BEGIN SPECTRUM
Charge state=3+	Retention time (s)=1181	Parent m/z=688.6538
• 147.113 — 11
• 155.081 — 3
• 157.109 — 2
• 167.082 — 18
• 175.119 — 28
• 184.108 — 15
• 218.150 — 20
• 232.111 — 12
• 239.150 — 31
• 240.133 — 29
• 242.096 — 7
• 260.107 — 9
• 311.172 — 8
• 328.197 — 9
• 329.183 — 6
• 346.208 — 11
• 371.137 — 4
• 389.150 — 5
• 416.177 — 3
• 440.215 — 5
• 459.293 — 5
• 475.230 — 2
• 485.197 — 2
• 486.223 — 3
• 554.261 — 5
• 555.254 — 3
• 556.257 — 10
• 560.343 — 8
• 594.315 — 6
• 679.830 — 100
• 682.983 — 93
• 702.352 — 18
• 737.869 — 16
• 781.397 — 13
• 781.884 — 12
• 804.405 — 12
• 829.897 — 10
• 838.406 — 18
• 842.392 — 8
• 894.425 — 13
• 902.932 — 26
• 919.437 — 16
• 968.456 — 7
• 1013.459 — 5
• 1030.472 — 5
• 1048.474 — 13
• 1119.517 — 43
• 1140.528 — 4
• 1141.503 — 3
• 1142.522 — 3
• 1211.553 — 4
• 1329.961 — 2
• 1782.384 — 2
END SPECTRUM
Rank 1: QMENSASESASARPSRAER (prob. 0.90)
Precursor mass error: -2.6 ppm
Share of listed intensity explained: 40%
Bond coverage: 8 of 18
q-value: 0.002
Protein's organism: Mus musculus
What each peak is: prec-NH3+++ (682.983), y1+ (175.119), y17++ (902.932), y16++ (838.406), y13++ (702.352), y14++ (737.869), y15++ (781.397), y17-NH3++ (894.425), a2+ (232.111), y16-NH3++ (829.897), b2+ (260.107), y18++ (968.456), b2-H2O+ (242.096), y11++ (594.315), b3+ (389.150), b3-H2O+ (371.137), y1-H2O+ (157.109)
Likely interfering peptide: QKAEDDETLQAK (2+, m/z 688.34): y1+ (147.113), y2+ (218.150), b3+ (328.197), y3+ (346.208), y4+ (459.293), y5+ (560.343), y8+ (919.437), b9+ (1030.472), y9+ (1048.474), y10+ (1119.517)

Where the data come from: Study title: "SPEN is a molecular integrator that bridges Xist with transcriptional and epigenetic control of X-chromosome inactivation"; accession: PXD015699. The sample was taken from Mus musculus. Sample details: material: nuclear extract; extract: GFP-trap immunoprecipitate. Cleaved with trypsin. Fragment spectra were generated by HCD and measured on Q Exactive HF-X.